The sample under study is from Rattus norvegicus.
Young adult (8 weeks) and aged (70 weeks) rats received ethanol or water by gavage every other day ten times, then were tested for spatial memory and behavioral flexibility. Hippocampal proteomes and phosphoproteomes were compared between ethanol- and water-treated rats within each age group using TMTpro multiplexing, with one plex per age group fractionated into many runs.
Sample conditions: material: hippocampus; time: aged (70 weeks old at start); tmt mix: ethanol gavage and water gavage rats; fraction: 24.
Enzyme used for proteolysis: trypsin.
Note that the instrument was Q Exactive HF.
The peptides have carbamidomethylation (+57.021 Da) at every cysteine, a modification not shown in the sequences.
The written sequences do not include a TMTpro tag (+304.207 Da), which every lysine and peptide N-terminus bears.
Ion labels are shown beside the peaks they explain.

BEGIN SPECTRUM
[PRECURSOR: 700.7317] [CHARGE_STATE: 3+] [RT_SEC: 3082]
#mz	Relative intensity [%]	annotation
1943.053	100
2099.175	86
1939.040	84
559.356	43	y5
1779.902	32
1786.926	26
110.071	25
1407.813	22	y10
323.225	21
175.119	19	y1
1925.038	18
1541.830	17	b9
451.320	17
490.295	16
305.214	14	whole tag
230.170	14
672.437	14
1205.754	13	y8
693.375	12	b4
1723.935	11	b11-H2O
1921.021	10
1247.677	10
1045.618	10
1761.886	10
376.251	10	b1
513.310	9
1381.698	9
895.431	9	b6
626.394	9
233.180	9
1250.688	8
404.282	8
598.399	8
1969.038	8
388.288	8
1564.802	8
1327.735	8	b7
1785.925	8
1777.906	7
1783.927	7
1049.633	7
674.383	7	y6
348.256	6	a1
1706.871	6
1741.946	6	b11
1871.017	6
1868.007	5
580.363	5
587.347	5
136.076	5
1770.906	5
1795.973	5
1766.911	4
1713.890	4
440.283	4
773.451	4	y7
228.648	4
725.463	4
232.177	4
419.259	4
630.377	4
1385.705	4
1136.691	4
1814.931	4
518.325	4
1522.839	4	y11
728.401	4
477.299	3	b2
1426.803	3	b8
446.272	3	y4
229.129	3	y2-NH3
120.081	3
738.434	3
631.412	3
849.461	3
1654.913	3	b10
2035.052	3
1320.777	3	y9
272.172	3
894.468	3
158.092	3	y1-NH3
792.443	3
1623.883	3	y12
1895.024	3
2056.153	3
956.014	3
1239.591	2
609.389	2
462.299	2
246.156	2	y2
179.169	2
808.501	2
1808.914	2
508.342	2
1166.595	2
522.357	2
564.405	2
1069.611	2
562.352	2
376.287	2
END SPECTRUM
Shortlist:
#1 ATTDSDKVDLSIAR - high
Mods: only the fixed ones; Molecular formula: C77[13C]14H156N20[15N]4O31; Error: +0.6 ppm; Cleavages seen: 13 of 13; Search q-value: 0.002; From protein: Fibrinogen beta chain (Fgb, P14480); Location: 19-32; Protein's organism: Rattus norvegicus; Precursor neutral mass: 2099.173 Da; Specificity: one end was not made by the enzyme